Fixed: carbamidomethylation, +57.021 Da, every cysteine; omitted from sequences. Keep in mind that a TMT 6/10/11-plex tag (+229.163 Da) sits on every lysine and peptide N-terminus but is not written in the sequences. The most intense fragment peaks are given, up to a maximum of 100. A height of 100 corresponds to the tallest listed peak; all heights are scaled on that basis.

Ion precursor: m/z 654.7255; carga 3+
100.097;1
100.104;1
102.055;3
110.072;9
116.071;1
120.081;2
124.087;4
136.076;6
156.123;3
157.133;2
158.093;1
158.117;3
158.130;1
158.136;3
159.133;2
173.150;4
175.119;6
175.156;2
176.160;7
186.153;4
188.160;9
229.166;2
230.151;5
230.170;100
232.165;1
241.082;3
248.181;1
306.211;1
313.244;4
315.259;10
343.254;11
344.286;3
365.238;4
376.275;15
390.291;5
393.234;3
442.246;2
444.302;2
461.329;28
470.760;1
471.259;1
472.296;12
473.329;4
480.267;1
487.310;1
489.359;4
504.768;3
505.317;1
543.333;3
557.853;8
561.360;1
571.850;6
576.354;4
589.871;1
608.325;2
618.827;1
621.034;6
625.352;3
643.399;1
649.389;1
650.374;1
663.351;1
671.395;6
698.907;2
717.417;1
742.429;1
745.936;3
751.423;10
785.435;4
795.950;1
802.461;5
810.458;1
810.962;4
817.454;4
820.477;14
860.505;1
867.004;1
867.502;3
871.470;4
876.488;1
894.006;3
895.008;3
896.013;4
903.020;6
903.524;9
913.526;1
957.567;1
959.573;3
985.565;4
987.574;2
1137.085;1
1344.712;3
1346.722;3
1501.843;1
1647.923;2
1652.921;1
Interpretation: not identified

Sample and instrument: The sample was sourced from Mus musculus. Recorded for this sample: strain: C57BL/6 background; material: tibialis anterior muscle; health: mixed: healthy and Duchenne muscular dystrophy models; multiplexed genotypes: wild type, mdx, mdx52 (3 mice each); fraction: IEF fraction 67. The proteins were cleaved with trypsin. The spectra come from Q Exactive, and fragmentation was by HCD.